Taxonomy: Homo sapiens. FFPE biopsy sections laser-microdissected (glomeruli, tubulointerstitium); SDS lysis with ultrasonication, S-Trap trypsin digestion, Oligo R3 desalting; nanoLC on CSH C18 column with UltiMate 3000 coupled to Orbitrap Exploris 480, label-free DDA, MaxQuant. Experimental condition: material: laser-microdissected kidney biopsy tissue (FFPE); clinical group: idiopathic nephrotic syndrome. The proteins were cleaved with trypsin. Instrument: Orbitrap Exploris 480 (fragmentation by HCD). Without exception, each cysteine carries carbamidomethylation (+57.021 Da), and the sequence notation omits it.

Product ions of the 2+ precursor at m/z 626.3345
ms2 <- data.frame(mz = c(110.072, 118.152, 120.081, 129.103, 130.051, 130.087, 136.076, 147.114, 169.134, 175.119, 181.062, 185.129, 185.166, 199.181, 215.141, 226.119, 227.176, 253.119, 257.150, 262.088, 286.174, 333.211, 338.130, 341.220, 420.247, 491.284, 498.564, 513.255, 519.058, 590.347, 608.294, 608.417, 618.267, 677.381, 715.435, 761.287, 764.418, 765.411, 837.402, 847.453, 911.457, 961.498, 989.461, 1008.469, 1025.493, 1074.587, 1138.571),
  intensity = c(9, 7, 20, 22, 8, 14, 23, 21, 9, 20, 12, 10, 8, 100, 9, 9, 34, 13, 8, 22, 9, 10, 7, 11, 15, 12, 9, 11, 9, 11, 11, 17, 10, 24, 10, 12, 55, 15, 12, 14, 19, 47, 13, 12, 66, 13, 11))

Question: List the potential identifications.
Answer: IINM[Oxidation]SSVASSVK
Chance of being right: 0.99

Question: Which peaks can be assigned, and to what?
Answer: 147.114 is y1, 333.211 is y3, 420.247 is y4, 491.284 is y5, 590.347 is y6, 677.381 is y7, 764.418 is y8, 911.457 is y9, 1025.493 is y10, 513.255 is y10++, 1138.571 is y11, 227.176 is b2, 341.220 is b3, 129.103 is y1-H2O, 130.087 is y1-NH3, 847.453 is y9-CH4SO, 961.498 is y10-CH4SO, 1008.469 is y10-NH3, 1074.587 is y11-CH4SO, 989.461 is b10-NH3, 199.181 is a2, 262.088 is int. NM[Oxidation]